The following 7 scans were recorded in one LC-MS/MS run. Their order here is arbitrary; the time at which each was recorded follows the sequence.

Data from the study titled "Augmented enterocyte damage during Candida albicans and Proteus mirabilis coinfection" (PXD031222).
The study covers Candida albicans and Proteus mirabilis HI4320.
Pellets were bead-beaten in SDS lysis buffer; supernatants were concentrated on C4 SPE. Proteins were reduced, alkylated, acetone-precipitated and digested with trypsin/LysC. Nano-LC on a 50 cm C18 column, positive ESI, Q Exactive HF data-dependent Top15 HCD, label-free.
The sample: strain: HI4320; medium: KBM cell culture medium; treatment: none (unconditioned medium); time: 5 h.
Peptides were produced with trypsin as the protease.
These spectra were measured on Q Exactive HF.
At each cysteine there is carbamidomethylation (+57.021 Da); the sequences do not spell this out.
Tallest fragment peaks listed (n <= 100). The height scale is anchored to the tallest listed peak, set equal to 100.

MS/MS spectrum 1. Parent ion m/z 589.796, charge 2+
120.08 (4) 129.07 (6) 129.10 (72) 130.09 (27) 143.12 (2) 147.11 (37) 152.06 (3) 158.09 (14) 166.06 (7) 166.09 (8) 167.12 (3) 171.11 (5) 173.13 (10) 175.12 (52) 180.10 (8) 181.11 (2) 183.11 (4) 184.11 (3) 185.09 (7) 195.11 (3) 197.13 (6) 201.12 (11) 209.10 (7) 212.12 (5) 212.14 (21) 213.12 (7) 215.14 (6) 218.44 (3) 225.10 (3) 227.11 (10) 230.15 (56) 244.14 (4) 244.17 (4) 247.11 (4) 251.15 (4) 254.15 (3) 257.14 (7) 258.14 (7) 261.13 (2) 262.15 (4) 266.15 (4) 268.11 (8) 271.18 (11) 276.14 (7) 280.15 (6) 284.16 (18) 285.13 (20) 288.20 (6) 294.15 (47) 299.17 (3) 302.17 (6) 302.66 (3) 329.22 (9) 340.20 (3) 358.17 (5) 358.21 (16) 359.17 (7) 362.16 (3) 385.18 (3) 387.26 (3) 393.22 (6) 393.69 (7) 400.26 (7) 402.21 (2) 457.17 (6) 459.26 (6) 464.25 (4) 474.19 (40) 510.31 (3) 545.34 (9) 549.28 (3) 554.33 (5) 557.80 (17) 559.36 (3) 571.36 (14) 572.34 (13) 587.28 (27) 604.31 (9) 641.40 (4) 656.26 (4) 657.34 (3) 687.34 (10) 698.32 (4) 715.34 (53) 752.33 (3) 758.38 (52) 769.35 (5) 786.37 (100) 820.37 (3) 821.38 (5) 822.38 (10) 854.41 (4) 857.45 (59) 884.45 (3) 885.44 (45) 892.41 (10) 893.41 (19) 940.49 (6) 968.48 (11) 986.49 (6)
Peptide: SRDDLQAVM[+15.9949]K [99%]
Peak identities: 129.10 is y_1-H2O | 130.09 is y_1-NH3 | 147.11 is y_1 | 227.11 is b_2-NH3 | 230.15 is y_2-CH4SO | 244.14 is b_2 | 276.14 is y_2-H2O | 285.13 is b_5-H2O²⁺ | 294.15 is y_2 | 299.17 is int QAV | 329.22 is y_3-CH4SO | 358.17 is b_6²⁺ | 359.17 is b_3 | 385.18 is b_7-NH3²⁺ | 393.22 is y_3 | 393.69 is b_7²⁺ | 400.26 is y_4-CH4SO | 457.17 is b_4-NH3 | 464.25 is y_4 | 474.19 is b_4 | 557.80 is precursor-CH4SO²⁺ | 587.28 is b_5 | 687.34 is a_6 | 715.34 is b_6 | 758.38 is a_7 | 769.35 is b_7-NH3 | 786.37 is b_7 | 857.45 is a_8 | 885.44 is b_8 | 968.48 is b_9-CH4SO
tR = 19.2 min

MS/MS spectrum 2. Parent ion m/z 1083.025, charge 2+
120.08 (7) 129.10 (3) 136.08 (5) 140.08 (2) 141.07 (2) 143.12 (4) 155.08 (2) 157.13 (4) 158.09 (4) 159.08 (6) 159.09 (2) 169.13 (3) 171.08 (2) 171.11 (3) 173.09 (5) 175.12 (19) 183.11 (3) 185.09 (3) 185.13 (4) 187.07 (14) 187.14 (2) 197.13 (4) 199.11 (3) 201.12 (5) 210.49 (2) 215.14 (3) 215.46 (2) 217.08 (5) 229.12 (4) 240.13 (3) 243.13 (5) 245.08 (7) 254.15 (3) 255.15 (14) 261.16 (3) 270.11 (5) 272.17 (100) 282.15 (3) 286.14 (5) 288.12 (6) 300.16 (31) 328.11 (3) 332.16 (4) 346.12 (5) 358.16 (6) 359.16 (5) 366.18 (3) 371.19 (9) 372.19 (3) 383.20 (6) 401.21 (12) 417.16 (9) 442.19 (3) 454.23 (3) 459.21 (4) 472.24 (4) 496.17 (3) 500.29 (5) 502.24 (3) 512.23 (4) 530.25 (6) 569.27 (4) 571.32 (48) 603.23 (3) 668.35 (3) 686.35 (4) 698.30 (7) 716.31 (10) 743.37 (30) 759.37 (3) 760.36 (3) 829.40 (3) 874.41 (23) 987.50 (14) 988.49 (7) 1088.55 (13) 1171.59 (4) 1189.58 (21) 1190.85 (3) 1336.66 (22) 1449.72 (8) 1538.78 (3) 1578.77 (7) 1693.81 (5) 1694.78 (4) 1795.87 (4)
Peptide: DAIATDELFTTLMGDAVEPR [99%]
Peak identities: 120.08 is imm(F) | 143.12 is int AV-CO | 155.08 is int AT-H2O | 157.13 is int AI-CO | 158.09 is y_1-NH3 | 159.08 is a_2 | 171.11 is int AV | 173.09 is int AT | 175.12 is y_1 | 185.13 is int AI | 187.07 is b_2 | 187.14 is int TL-CO | 197.13 is int TL-H2O | 201.12 is int VE-CO | 215.14 is int TL | 217.08 is int TD | 229.12 is int VE | 243.13 is int EL | 245.08 is int DE | 255.15 is y_2-NH3 | 261.16 is int LF | 270.11 is int ATD-H2O | 272.17 is y_2 | 282.15 is b_3-H2O | 286.14 is int DAV | 288.12 is int ATD | 300.16 is b_3 | 328.11 is int TDE-H2O | 346.12 is int TDE | 358.16 is int DEL | 371.19 is b_4 | 383.20 is y_3-H2O | 401.21 is y_3 | 417.16 is int ATDE | 454.23 is b_5-H2O | 472.24 is b_5 | 500.29 is y_4 | 571.32 is y_5 | 686.35 is y_6 | 698.30 is b_7-H2O | 716.31 is b_7 | 743.37 is y_7 | 829.40 is b_8 | 874.41 is y_8 | 987.50 is y_9 | 1088.55 is y_10 | 1171.59 is y_11-H2O | 1189.58 is y_11 | 1336.66 is y_12 | 1578.77 is y_14 | 1693.81 is y_15
tR = 172.5 min

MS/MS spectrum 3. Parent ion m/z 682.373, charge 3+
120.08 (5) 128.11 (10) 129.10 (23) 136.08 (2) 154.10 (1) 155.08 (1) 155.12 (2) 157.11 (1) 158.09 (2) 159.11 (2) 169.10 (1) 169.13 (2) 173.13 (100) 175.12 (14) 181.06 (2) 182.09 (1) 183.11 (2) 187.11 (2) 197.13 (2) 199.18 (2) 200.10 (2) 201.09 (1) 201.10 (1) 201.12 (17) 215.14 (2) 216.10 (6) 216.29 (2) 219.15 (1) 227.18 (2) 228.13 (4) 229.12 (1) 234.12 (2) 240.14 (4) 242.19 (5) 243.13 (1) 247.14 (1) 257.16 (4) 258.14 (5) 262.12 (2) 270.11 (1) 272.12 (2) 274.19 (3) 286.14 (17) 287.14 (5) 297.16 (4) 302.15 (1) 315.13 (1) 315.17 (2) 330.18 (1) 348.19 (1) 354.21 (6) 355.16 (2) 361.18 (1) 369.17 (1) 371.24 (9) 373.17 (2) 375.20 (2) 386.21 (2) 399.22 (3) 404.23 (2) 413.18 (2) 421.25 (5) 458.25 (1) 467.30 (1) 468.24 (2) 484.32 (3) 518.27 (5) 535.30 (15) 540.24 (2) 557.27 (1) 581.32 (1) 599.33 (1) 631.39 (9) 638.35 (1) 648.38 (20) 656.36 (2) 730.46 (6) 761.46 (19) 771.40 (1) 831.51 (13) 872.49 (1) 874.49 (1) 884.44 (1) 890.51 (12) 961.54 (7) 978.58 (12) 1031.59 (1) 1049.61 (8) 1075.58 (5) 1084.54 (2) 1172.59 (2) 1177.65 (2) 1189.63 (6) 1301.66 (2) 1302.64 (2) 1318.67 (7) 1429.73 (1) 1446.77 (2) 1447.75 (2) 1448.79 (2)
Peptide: TVGDLLKENNAEIINFVR [99%]
Peak identities: 120.08 is imm(F) | 157.11 is y_1-H2O | 158.09 is y_1-NH3 | 173.13 is a_2 | 175.12 is y_1 | 183.11 is b_2-H2O | 199.18 is int LL-CO | 201.09 is int AE | 201.12 is b_2 | 215.14 is int EI-CO | 219.15 is int FV-CO | 227.18 is int LL | 228.13 is int IN | 229.12 is int DL | 234.12 is int NF-CO | 240.14 is b_3-H2O | 242.19 is int LK | 243.13 is int EI | 247.14 is int FV | 257.16 is y_2-NH3 | 258.14 is b_3 | 262.12 is int NF | 272.12 is int VGD | 274.19 is y_2 | 286.14 is int GDL | 315.13 is int NAE | 355.16 is b_4-H2O | 361.18 is int NFV | 373.17 is b_4 | 375.20 is int INF | 399.22 is int GDLL | 404.23 is y_3-NH3 | 421.25 is y_3 | 468.24 is b_5-H2O | 518.27 is y_4-NH3 | 535.30 is y_4 | 581.32 is b_6-H2O | 648.38 is y_5 | 761.46 is y_6 | 872.49 is y_7-H2O | 890.51 is y_7 | 961.54 is y_8 | 1075.58 is y_9 | 1189.63 is y_10 | 1318.67 is y_11 | 1429.73 is y_12-NH3 | 1446.77 is y_12
tR = 146.8 min

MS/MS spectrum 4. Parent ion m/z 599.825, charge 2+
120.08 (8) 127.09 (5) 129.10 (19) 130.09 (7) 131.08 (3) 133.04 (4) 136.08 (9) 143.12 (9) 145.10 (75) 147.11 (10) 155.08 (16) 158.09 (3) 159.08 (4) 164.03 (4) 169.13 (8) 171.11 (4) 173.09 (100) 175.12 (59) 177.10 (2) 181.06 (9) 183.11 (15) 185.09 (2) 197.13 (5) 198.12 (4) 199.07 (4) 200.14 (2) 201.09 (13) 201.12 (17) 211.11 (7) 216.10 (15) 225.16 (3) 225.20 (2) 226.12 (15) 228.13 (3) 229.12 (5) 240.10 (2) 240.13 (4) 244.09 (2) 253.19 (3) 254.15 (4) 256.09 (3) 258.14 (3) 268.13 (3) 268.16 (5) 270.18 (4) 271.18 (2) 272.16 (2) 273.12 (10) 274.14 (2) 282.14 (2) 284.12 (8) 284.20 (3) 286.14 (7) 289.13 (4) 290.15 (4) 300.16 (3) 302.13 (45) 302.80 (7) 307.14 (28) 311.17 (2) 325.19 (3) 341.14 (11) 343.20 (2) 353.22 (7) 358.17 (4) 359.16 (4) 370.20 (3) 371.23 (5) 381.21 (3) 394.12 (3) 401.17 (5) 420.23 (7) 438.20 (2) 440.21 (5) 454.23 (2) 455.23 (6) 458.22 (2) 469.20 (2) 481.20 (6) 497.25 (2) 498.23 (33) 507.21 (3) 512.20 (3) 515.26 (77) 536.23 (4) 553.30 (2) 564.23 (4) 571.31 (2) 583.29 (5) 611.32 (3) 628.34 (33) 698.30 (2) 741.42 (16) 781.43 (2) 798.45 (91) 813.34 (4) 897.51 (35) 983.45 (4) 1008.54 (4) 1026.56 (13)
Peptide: TAEVGLLPQDR [99%]
Peak identities: 143.12 is int GL-CO | 145.10 is a_2 | 155.08 is b_2-H2O | 158.09 is y_1-NH3 | 171.11 is int GL | 173.09 is b_2 | 175.12 is y_1 | 198.12 is int PQ-CO | 201.09 is int AE | 201.12 is int EV-CO | 211.11 is int EV-H2O | 226.12 is int PQ | 229.12 is int EV | 244.09 is int QD | 268.13 is int EVG-H2O | 270.18 is int VGL | 273.12 is y_2-NH3 | 282.14 is int AEV-H2O | 284.12 is b_3-H2O | 284.20 is int GLL | 286.14 is int EVG | 290.15 is y_2 | 300.16 is int AEV | 302.13 is b_3 | 341.14 is int PQD | 440.21 is b_5-H2O | 454.23 is int LPQD | 458.22 is b_5 | 497.25 is y_4-H2O | 498.23 is y_4-NH3 | 515.26 is y_4 | 553.30 is b_6-H2O | 571.31 is b_6 | 611.32 is y_5-NH3 | 628.34 is y_5 | 741.42 is y_6 | 781.43 is y_7-NH3 | 798.45 is y_7 | 897.51 is y_8 | 1008.54 is y_9-H2O | 1026.56 is y_9
Likely co-fragmented peptide: SQGLDDYICK, charge 2, m/z 599.77; its peaks: 147.11 is y_1 | 216.10 is b_2 | 307.14 is y_2 | 420.23 is y_3 | 583.29 is y_4 | 813.34 is y_6 | 983.45 is y_8
tR = 48.5 min

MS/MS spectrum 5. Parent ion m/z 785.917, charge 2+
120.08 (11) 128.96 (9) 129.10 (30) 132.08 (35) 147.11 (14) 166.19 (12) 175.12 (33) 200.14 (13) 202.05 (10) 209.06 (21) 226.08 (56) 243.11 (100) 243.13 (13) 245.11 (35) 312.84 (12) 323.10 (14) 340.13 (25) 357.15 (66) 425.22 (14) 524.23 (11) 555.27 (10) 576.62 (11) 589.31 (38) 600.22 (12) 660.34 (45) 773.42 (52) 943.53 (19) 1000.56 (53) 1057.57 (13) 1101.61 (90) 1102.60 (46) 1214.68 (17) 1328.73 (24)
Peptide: NQNITGGILAGGQATR [99%]
Peak identities: 175.12 is y_1 | 226.08 is b_2-NH3 | 243.11 is b_2 | 340.13 is b_3-NH3 | 357.15 is b_3 | 589.31 is y_6 | 660.34 is y_7 | 773.42 is y_8 | 943.53 is y_10 | 1000.56 is y_11 | 1101.61 is y_12 | 1214.68 is y_13 | 1328.73 is y_14
tR = 53.6 min

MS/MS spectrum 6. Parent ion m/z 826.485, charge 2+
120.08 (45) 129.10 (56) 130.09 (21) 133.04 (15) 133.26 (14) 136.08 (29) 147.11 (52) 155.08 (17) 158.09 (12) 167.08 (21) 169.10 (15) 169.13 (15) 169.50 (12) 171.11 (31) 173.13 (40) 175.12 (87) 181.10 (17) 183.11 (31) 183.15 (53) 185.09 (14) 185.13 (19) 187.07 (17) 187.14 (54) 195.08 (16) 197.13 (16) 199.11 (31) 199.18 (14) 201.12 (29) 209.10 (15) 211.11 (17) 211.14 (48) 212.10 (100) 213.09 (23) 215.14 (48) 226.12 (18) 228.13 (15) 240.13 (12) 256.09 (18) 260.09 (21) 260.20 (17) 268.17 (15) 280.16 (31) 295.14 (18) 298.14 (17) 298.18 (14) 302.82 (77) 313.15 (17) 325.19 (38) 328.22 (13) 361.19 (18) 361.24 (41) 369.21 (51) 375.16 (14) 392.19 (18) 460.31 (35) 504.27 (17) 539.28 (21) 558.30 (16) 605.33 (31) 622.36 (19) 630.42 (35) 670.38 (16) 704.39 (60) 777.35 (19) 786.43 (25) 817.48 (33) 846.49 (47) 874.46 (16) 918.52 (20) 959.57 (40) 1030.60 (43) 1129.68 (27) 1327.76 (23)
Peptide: LPNPTVAITDGIVTIK [99%]
Peak identities: 129.10 is y_1-H2O | 130.09 is y_1-NH3 | 147.11 is y_1 | 183.15 is a_2 | 211.14 is b_2 | 260.20 is y_2 | 280.16 is int PTV-H2O | 295.14 is int NPT-H2O | 298.18 is int PTV | 313.15 is int NPT | 325.19 is b_3 | 361.24 is y_3 | 369.21 is int PTVA | 460.31 is y_4 | 605.33 is b_6-NH3 | 622.36 is b_6 | 630.42 is y_6 | 817.48 is precursor-H2O²⁺ | 846.49 is y_8 | 959.57 is y_9 | 1030.60 is y_10 | 1129.68 is y_11 | 1327.76 is y_13
tR = 146.2 min

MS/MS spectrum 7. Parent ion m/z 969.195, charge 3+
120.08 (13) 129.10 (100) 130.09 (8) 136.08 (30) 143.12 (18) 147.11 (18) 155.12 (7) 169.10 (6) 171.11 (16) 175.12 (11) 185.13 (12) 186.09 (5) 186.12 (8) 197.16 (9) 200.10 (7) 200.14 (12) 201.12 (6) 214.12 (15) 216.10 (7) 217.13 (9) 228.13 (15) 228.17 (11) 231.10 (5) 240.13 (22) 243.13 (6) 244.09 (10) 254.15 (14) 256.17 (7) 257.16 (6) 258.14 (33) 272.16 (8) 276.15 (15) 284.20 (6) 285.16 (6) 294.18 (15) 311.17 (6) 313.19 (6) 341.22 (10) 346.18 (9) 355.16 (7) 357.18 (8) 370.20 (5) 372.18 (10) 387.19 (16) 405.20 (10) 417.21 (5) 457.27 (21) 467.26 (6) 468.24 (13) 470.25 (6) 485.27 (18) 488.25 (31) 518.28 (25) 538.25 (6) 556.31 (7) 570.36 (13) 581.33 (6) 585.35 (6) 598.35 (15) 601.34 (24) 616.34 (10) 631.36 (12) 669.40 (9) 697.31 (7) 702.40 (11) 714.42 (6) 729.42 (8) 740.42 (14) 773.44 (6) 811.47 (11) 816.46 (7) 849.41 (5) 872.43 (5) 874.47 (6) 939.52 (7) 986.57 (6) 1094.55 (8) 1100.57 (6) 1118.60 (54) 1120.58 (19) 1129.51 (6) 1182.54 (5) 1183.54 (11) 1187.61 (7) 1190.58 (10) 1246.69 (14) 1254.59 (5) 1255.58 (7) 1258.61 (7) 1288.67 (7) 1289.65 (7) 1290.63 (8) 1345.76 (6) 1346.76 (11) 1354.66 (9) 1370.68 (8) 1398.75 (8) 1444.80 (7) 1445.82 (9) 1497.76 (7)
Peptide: KENIIAAAQSGASGYVVKPFTAAILEEK [99%]
Peak identities: 120.08 is imm(F) | 129.10 is y_1-H2O | 130.09 is y_1-NH3 | 136.08 is imm(Y) | 147.11 is y_1 | 214.12 is int AAA | 216.10 is int SGA | 240.13 is b_2-H2O | 256.17 is int IAA | 258.14 is b_2 | 276.15 is y_2 | 341.22 is int NII | 346.18 is int PFT | 355.16 is b_3-NH3 | 357.18 is int ENI | 372.18 is b_3 | 387.19 is y_3-H2O | 405.20 is y_3 | 417.21 is int PFTA | 457.27 is a_4 | 467.26 is b_4-H2O | 468.24 is b_4-NH3 | 485.27 is b_4 | 488.25 is int PFTAA | 518.28 is y_4 | 570.36 is a_5 | 581.33 is b_5-NH3 | 598.35 is b_5 | 601.34 is int PFTAAI | 631.36 is y_5 | 669.40 is b_6 | 702.40 is y_6 | 714.42 is y_13-NH3²⁺ | 740.42 is b_7 | 773.44 is y_7 | 811.47 is b_8 | 874.47 is y_8 | 939.52 is b_9 | 1118.60 is y_10 | 1246.69 is y_11 | 1345.76 is y_12
tR = 145.9 min